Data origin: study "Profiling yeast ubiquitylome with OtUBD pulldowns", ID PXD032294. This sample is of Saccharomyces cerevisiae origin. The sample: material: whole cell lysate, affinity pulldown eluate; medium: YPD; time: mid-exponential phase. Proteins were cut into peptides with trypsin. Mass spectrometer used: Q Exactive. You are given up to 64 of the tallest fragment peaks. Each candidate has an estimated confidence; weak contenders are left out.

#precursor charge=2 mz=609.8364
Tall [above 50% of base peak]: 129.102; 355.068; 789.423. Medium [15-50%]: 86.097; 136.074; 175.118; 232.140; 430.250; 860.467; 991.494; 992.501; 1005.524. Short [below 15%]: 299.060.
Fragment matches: imm. L/I (86.097) | imm. Y (136.074) | y1 (175.118) | b4 (430.250) | y7 (789.423) | y8 (860.467) | y9 (991.494)
Call: KVMAPYLPGSR - highly likely
PTMs: none
Formula: C55H91N15O14S
Precursor error: -0.7 ppm
Share of listed intensity explained: 46%
Backbone bonds with an ion: 4 of 10
Protein: 26S proteasome regulatory subunit RPN2 (RPN2, P32565)
Location: 384-394
Protein's organism: Saccharomyces cerevisiae
Neutral mass: 1217.658 Da